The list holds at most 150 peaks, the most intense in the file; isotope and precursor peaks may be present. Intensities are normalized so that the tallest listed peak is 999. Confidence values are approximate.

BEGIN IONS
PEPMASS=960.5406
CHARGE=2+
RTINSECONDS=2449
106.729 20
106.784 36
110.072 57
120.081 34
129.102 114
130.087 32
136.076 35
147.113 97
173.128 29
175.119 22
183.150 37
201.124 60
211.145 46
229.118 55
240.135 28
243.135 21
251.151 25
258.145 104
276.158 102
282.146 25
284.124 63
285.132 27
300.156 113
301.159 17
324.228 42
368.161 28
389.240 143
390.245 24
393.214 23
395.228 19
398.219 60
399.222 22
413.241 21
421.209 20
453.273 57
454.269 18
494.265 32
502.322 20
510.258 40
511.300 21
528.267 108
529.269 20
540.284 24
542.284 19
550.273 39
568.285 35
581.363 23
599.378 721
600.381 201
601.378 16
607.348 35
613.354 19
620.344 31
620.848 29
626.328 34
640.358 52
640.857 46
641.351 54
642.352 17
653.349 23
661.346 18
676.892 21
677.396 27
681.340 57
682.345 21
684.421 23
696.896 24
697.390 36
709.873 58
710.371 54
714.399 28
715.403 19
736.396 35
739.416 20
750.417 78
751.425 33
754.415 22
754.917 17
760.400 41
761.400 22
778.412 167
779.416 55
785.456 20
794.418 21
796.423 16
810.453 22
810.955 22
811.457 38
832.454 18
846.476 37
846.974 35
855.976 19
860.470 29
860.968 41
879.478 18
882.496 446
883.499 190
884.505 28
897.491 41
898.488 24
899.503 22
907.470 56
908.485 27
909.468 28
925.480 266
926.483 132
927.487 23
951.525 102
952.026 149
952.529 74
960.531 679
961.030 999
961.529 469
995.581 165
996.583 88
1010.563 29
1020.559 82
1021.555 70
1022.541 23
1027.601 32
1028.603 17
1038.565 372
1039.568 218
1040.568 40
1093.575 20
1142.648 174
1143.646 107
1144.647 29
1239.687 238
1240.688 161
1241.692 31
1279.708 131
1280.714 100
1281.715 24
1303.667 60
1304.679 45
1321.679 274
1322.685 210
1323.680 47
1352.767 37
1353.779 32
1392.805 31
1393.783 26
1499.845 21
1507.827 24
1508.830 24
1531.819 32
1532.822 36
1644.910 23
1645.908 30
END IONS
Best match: EVALDLHFIPADPLLEK
Certainty: fairly high
Molecular formula: C90H142N20O26 | Precursor error: +13.7 ppm | Explained intensity: 84% | Protein: H(2)/formate:CoB-CoM heterodisulfide,ferredoxin reductase subunit B1 (hdrB1, Q6LY38) | Organism: Methanococcus maripaludis | Measured neutral mass: 1919.067 Da | Stretches of unproven order: E1-V2, P10-A11
Ion assignments:
m/z 110.072: imm(H)
m/z 120.081: imm(F)
m/z 129.102: y1-H2O
m/z 130.087: y1-NH3
m/z 147.113: y1
m/z 183.150: internal IP-CO
m/z 201.124: a2
m/z 211.145: internal IP
m/z 229.118: b2
m/z 243.135: internal LE
m/z 251.151: internal LH
m/z 258.145: y2-H2O
m/z 276.158: y2
m/z 282.146: b3-H2O
m/z 284.124: internal PAD
m/z 300.156: b3
m/z 301.159: b3 M+1
m/z 324.228: internal PLL
m/z 389.240: y3
m/z 390.245: y3 M+1
m/z 395.228: b4-H2O
m/z 398.219: internal LHF
m/z 399.222: internal VALD
m/z 413.241: b4
m/z 453.273: internal PLLE
m/z 494.265: internal PADPL
m/z 502.322: y4
m/z 510.258: b5-H2O
m/z 528.267: b5
m/z 529.269: b5 M+1
m/z 581.363: y5-H2O
m/z 599.378: y5
m/z 600.381: y5 M+1
m/z 607.348: internal PADPLL
m/z 613.354: a6
m/z 640.358: y11^2
m/z 640.857: y11^2 M+1
m/z 641.351: b6
m/z 642.352: b6 M+1
m/z 661.346: b12^2
m/z 696.896: y12^2
m/z 709.873: b13^2
m/z 710.371: b13^2 M+1
m/z 714.399: y6
m/z 715.403: y6 M+1
m/z 750.417: a7
m/z 751.425: a7 M+1
m/z 754.415: y13^2
m/z 754.917: y13^2 M+1
m/z 760.400: b7-H2O
m/z 761.400: b7-H2O M+1
m/z 778.412: b7
m/z 779.416: b7 M+1
m/z 846.476: y15^2
m/z 846.974: y15^2 M+1
m/z 882.496: y8
m/z 883.499: y8 M+1
m/z 884.505: y8 M+2
m/z 897.491: a8
m/z 898.488: a8 M+1
m/z 907.470: b8-H2O
m/z 925.480: b8
m/z 926.483: b8 M+1
m/z 927.487: b8 M+2
m/z 951.525: precursor-H2O^2
m/z 952.026: precursor-NH3^2
m/z 952.529: precursor-NH3^2 M+1
m/z 960.531: precursor^2
m/z 961.030: precursor^2 M+1
m/z 961.529: precursor^2 M+2
m/z 995.581: y9
m/z 996.583: y9 M+1
m/z 1010.563: a9
m/z 1020.559: b9-H2O
m/z 1021.555: b9-H2O M+1
m/z 1038.565: b9
m/z 1039.568: b9 M+1
m/z 1040.568: b9 M+2
m/z 1142.648: y10
m/z 1143.646: y10 M+1
m/z 1144.647: y10 M+2
m/z 1279.708: y11
m/z 1280.714: y11 M+1
m/z 1281.715: y11 M+2
m/z 1303.667: b12-H2O
m/z 1304.679: b12-H2O M+1
m/z 1321.679: b12
m/z 1322.685: b12 M+1
m/z 1323.680: b12 M+2
m/z 1507.827: y13
m/z 1508.830: y13 M+1
m/z 1531.819: b14
m/z 1532.822: b14 M+1
m/z 1644.910: b15
m/z 1645.908: b15 M+1

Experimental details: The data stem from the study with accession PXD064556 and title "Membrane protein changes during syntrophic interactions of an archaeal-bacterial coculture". The study's record names Nitratidesulfovibrio vulgaris str. Hildenborough and Methanococcus maripaludis S2. Sample conditions: treatment: monoculture; material: whole cells; medium: CCMA medium, anaerobic, 37 °C; time: stationary phase. Protease for the digest: trypsin. For these measurements the instrument was Orbitrap Exploris 480 and fragmentation was done by HCD.